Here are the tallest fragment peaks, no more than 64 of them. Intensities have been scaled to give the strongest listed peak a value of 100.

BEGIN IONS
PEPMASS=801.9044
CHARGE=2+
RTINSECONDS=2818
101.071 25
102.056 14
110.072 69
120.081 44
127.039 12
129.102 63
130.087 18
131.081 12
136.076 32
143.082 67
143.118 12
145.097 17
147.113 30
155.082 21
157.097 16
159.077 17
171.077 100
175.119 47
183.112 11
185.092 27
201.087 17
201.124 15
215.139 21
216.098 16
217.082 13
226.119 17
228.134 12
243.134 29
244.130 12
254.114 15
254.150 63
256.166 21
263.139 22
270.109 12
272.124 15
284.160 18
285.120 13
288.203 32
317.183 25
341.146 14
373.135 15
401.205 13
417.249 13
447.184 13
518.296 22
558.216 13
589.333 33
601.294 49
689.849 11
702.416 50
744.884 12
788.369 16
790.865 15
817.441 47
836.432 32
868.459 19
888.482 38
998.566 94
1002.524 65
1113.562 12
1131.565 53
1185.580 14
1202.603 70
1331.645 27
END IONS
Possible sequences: {"GTLEAENADLATELR": "99%"}
Error: +2.8 ppm; Intensity explained: 36%; Backbone bonds with an ion: 13 of 14; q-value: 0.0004; Measured neutral mass: 1601.794 Da
Peak assignments: {"102.056": "Imm-E", "131.081": "a2", "159.077": "b2", "175.119": "y1", "254.150": "b3-H2O", "288.203": "y2", "401.205": "b4", "417.249": "y3", "518.296": "y4", "589.333": "y5", "702.416": "y6", "817.441": "y7", "888.482": "y8", "1002.524": "y9", "1113.562": "y10-H2O", "1131.565": "y10", "1185.580": "y11-NH3", "1202.603": "y11", "1331.645": "y12"}

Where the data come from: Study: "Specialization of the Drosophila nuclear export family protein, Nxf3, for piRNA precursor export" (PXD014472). Species of origin: Drosophila melanogaster. Digestion of the proteins employed trypsin. Run on Q Exactive HF, fragmented with HCD.